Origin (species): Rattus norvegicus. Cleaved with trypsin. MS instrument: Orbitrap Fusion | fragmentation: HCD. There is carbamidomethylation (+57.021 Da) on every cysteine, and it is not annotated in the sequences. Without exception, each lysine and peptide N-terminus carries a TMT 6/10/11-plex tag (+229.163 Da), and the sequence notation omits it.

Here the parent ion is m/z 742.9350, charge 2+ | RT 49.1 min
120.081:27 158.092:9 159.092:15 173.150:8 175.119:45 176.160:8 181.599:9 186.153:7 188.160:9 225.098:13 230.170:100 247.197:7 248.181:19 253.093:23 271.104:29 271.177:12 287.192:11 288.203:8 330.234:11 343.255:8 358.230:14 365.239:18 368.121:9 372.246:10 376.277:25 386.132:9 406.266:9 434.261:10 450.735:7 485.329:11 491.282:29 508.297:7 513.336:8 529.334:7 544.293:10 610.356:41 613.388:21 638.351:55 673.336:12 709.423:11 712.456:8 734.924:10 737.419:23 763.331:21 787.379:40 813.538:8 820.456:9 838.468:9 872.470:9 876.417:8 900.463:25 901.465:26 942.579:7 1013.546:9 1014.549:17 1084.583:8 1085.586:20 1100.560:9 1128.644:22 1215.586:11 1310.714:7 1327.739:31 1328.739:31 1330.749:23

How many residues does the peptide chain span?
11 amino acid residues.

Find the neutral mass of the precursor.
1483.855 Da, the result of (m/z minus 1.00728) times 2.

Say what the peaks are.
175.119 y1, 288.203 y2, 358.230 b1, 544.293 b3, 673.336 b4, 787.379 b5, 900.463 b6, 1013.546 b7, 1084.583 b8, 158.092 y1-NH3, 271.177 y2-NH3, 330.234 a1, 872.470 a6, 230.170 whole tag, 901.465 b6 13C

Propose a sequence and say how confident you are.
1. QGEENLLAILR	secure, 99%

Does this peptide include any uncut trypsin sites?
Zero missed sites.

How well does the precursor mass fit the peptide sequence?
Calculated m/z 742.9353 implies an error of -0.5 ppm.

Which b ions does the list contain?
b1, b3, b4, b5, b6, b7 and b8.

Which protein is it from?
Similar to solute carrier family 35, member F1 (Predicted) (Slc35f1, A6K487), residues 116 to 126.